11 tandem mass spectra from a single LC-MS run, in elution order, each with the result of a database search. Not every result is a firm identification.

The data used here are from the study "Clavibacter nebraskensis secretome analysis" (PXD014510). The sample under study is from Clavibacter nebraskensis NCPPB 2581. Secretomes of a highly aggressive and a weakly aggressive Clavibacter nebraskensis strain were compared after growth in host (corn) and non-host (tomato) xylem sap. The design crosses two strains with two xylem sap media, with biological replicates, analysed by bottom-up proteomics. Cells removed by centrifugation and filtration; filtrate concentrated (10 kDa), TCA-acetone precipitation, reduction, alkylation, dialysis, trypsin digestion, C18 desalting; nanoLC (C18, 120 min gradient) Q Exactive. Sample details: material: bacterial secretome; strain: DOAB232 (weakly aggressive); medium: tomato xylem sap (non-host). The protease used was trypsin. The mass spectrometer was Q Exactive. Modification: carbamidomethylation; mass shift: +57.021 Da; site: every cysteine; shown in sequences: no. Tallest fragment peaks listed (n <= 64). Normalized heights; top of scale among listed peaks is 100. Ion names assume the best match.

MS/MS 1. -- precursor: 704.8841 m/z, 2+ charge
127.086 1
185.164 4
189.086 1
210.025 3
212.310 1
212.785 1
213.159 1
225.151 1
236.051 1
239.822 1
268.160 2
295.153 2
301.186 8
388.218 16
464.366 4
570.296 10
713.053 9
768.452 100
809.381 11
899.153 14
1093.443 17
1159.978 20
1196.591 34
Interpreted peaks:
- 768.452: y8
- 388.218: y4
- 570.296: y11^2
- 301.186: y3
- 185.164: a2
- 213.159: b2
Peptide matches:
#1 IVGPNCPGIISPGK [90%]
Explained intensity: 53%
Bond coverage: 5 of 13
Observed mass: 1407.754 Da
Order not fixed by the main ion series: I1-V2, P4-C6, P7-I10, P12-K14

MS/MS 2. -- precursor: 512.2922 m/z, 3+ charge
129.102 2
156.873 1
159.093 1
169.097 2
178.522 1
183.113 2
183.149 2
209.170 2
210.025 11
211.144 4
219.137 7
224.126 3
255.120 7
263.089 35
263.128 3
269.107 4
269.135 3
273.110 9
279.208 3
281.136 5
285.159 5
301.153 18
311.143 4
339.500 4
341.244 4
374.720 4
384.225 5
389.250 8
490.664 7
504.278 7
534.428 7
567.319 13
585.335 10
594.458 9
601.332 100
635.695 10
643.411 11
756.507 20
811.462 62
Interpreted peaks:
- 601.332: y5
- 811.462: y7
- 567.319: y11-H2O^2
- 389.250: y3
- 504.278: y4
- 384.225: b5
- 285.159: b4
- 211.144: internal PL
- 169.097: internal PA
- 183.149: internal PL-CO
Peptide matches:
#1 AGVGVPAATPLPDTLR [90%]
Explained intensity: 50%
Bond coverage: 6 of 15
Observed mass: 1533.855 Da
Order not fixed by the main ion series: A1-G4, P6-T9, P10-L11, T14-R16

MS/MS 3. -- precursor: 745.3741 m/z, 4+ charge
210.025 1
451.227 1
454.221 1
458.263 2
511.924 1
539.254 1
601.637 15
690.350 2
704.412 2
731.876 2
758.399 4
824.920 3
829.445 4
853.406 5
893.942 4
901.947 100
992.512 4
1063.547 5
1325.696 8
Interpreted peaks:
- 901.947: y16^2
- 601.637: y16^3
- 1325.696: y11
- 824.920: y14^2
- 704.412: y6
- 731.876: y12^2
Peptide matches:
#1 LSNGQEVTAYIPGEGHNLQEHSMVLVR [60%]
#2 another sequence or form [40%]
Observed mass: 2977.467 Da

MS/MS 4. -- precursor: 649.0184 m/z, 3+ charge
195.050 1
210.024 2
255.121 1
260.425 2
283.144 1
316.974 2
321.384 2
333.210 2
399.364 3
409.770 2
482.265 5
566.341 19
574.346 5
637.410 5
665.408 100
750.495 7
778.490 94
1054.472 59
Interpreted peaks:
- 665.408: b6
- 778.490: b7
- 1054.472: y9
- 566.341: b5
- 750.495: a7
- 482.265: y4
- 333.210: b6^2
Peptide matches:
#1 QRPALVLLNDDDLTYAK [90%]
Explained intensity: 92%
Bond coverage: 5 of 16
Observed mass: 1944.033 Da
Order not fixed by the main ion series: Q1-L5, N9-L13, T14-K17

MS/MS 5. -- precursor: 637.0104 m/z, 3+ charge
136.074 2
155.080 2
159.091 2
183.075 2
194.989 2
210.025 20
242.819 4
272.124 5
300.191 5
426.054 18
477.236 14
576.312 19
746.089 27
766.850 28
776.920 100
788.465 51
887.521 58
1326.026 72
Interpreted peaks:
- 776.920: y16^2
- 887.521: y9
- 788.465: y8
- 576.312: y6
- 477.236: y5
- 272.124: internal VGD
- 183.075: b2-H2O
Peptide matches:
#1 EAGVSVGDVAHVVLVGGSTR [90%]
Explained intensity: 58%
Bond coverage: 5 of 19
Observed mass: 1908.009 Da
Order not fixed by the main ion series: E1-V4, S5-H11, V13-L14, G16-R20

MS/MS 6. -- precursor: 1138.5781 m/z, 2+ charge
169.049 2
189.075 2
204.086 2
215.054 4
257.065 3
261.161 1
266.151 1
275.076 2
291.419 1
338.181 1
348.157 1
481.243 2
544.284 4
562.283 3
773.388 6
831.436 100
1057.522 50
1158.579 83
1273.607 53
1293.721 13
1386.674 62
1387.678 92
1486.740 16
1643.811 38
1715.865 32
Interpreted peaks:
- 831.436: y7
- 1387.678: y12 M+1
- 1158.579: y10
- 1386.674: y12
- 1273.607: y11
- 1057.522: y9
- 1643.811: y15
- 773.388: b8-H2O
- 544.284: b5-H2O
- 562.283: b5
- 338.181: y2
- 348.157: internal FEA
- 266.151: internal PPA
- 261.161: b2
Peptide matches:
#1 LFEATAGTVIDTPEPPAIDRY [90%]
Explained intensity: 86%
Bond coverage: 9 of 20
Observed mass: 2275.142 Da
Order not fixed by the main ion series: L1-F2, E3-T5, G7-V9, P13-E14, P15-D19, R20-Y21

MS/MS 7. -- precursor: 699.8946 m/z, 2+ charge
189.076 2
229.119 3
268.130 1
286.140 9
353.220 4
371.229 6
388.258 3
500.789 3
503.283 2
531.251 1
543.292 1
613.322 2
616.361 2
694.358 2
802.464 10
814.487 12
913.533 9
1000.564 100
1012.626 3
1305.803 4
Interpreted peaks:
- 1000.564: y10
- 802.464: y8
- 286.140: b3
- 371.229: y4-NH3
- 500.789: y10^2
- 388.258: y4
- 229.119: b2
- 616.361: y6
- 613.322: internal PTSVLD
- 503.283: y5
- 268.130: b3-H2O
Peptide matches:
#1 LDGIPTSVLDGALK [99%]
Explained intensity: 78%
Bond coverage: 7 of 13
Observed mass: 1397.775 Da
Order not fixed by the main ion series: L1-D2, P5-T6, S7-V8, G11-K14

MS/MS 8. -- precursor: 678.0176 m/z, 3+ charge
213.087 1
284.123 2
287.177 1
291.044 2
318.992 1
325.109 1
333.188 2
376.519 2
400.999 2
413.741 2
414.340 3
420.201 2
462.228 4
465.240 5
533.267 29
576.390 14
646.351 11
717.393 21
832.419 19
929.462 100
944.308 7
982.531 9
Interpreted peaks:
- 929.462: y9
- 533.267: y5
- 717.393: y7
- 832.419: y8
- 646.351: y6
- 465.240: y9^2
- 462.228: y4
- 333.188: y3
- 284.123: internal PDA
- 213.087: internal DP
Peptide matches:
#1 AVVTATALFNDPDAIAEASR [90%]
Explained intensity: 81%
Bond coverage: 7 of 19
Observed mass: 2031.031 Da
Order not fixed by the main ion series: A1-D11, A18-R20

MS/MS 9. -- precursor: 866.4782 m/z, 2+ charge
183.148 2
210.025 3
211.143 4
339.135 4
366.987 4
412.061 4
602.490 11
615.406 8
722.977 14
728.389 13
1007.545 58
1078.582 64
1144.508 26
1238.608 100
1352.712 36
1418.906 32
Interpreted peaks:
- 1238.608: y11
- 1078.582: y10
- 1007.545: y9
- 211.143: internal PL
- 183.148: internal PL-CO
Peptide matches:
#1 VAPLLCAGITTYSPLR [60%]
#2 another sequence or form [40%]
Observed mass: 1730.942 Da

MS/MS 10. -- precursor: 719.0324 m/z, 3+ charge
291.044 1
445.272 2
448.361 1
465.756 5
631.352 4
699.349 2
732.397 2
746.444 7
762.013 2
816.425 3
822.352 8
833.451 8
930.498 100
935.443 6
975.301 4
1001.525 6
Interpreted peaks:
- 930.498: y8
- 822.352: b8-NH3
- 833.451: y7
- 1001.525: y9
- 465.756: y8^2
- 631.352: y5
- 816.425: y7-NH3
- 732.397: y6
- 445.272: y4
Peptide matches:
#1 GTNGSQFFITTAPTTWLQGK [90%]
Explained intensity: 85%
Bond coverage: 6 of 19
Observed mass: 2154.075 Da
Order not fixed by the main ion series: G1-T11, L17-K20

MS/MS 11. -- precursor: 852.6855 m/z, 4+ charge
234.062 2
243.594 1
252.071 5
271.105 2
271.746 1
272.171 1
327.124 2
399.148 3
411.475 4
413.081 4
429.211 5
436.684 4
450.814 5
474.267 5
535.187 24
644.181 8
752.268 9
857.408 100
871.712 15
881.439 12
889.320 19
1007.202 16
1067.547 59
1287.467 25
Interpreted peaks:
- 857.408: y8
- 1067.547: y10
- 474.267: y4
- 429.211: y8^2
Peptide matches:
#1 KLGIPVIGILDTNCDPDEVQYPIPGNDDAIR [60%]
#2 another sequence or form [40%]
Observed mass: 3406.713 Da